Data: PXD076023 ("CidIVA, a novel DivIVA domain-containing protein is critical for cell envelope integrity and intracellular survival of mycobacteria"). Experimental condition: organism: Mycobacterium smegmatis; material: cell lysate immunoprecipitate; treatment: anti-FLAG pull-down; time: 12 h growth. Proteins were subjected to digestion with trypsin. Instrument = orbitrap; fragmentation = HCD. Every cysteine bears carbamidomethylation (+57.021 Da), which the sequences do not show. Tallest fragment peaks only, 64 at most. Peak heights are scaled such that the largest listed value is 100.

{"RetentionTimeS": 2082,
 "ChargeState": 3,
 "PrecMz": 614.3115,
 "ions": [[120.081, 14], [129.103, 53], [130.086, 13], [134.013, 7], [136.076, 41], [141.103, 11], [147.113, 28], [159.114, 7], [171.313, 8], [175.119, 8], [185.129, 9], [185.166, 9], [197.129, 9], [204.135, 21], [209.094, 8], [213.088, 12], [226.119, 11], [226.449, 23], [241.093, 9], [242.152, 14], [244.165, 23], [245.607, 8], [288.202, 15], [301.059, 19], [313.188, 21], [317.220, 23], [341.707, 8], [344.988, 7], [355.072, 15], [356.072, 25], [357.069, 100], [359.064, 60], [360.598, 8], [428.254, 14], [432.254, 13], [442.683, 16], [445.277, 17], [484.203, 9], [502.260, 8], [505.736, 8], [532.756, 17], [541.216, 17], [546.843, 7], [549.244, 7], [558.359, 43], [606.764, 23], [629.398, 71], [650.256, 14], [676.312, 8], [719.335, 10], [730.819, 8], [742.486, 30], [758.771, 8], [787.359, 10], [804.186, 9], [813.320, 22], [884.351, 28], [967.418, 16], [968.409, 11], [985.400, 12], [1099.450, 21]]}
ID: NPEHGDYATNLALQLGK
Estimated confidence: 99%
Theoretical neutral mass: 1839.9115 Da | Error: +0.6 ppm | Explained intensity: 51% | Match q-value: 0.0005 | Observed mass: 1839.913 Da | Order not shown by the fragments: N1-D6
Ion assignments:
  129.103 y1-H2O
  130.086 y1-NH3
  136.076 imm Y
  147.113 y1
  159.114 y3 2+
  185.129 int LA
  204.135 y2
  242.152 int LQ
  313.188 int ALQ
  317.220 y3
  428.254 y4-NH3
  442.683 b8 2+
  445.277 y4
  484.203 b9-H2O 2+
  541.216 b10-H2O 2+
  558.359 y5
  606.764 b11 2+
  629.398 y6
  650.256 b6
  742.486 y7
  813.320 b7
  884.351 b8
  985.400 b9
  1099.450 b10